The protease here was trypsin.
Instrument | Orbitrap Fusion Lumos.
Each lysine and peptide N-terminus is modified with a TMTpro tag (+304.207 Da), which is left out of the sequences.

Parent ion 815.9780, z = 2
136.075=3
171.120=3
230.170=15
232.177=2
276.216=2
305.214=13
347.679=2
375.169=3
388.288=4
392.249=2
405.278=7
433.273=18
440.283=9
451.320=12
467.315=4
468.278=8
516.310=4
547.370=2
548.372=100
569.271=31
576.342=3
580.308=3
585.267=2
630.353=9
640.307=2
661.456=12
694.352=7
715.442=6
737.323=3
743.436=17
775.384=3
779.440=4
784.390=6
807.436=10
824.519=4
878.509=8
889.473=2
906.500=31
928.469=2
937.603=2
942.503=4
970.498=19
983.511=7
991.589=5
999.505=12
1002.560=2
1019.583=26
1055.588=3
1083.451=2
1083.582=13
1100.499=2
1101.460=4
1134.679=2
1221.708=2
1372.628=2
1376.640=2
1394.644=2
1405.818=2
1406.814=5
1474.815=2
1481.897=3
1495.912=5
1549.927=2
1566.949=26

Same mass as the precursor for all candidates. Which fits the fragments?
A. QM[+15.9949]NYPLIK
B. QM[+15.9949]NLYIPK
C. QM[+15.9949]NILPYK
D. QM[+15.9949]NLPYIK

QM[+15.9949]NLYIPK, choice B. Ion matches (b and y): 5 for A, 11 for B, 7 for C and 7 for D.

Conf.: almost certain, 99%
Fragment annotation: y1 = 451.320, y2 = 548.372, y3 = 661.456, y4 = 824.519, y5 = 937.603, b1 = 433.273, b2 = 580.308, b3 = 694.352, b4 = 807.436, b5 = 970.498, b6 = 1083.582, y7-CH4SO = 1134.679, b2-CH4SO = 516.310, b3-CH4SO = 630.353, b4-CH4SO = 743.436, b5-CH4SO = 906.500, b6-CH4SO = 1019.583, a1 = 405.278, a4 = 779.440, a5 = 942.503, a6 = 1055.588, internal-M[+15.9949]NL = 375.169, imm(Y) = 136.075, tag ion = 305.214